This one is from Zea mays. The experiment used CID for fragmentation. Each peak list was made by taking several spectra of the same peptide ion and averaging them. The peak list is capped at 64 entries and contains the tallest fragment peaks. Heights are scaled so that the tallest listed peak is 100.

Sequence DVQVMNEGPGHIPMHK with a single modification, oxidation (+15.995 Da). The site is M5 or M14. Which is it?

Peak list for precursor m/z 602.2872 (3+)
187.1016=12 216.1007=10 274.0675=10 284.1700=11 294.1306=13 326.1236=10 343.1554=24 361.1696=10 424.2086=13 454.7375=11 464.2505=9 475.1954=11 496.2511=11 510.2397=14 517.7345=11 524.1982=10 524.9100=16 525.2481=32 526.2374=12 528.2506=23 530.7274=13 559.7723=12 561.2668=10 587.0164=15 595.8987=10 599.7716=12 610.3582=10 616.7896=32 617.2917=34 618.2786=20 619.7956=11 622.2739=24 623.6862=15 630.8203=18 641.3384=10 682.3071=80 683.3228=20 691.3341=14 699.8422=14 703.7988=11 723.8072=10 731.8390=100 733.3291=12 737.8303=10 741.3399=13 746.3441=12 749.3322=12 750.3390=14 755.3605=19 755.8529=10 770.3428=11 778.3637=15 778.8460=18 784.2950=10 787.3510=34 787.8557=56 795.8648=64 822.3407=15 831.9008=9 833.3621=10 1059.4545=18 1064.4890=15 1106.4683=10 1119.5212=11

The modification is on M14: DVQVMNEGPGHIPM(+15.99)HK. A fit to y4+ at 528.2506, y10++ at 559.7723 and y11++ at 616.7896 is obtained with M14 and not with M5.

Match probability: 0.99
Assignments: 187.1016 a2+ | 216.1007 y3++ | 284.1700 y2+ | 326.1236 b3-NH3+ | 343.1554 b3+ | 424.2086 b4-H2O+ | 464.2505 y4-CH4SO+ | 510.2397 y4-H2O+ | 528.2506 y4+ | 559.7723 y10++ | 616.7896 y11++ | 617.2917 y11++ isotope | 641.3384 y5+ | 682.3071 y12++ | 699.8422 y13-CH4SO++ | 731.8390 y13++ | 787.3510 y14-NH3++ | 787.8557 y14-NH3++ isotope | 795.8648 y14++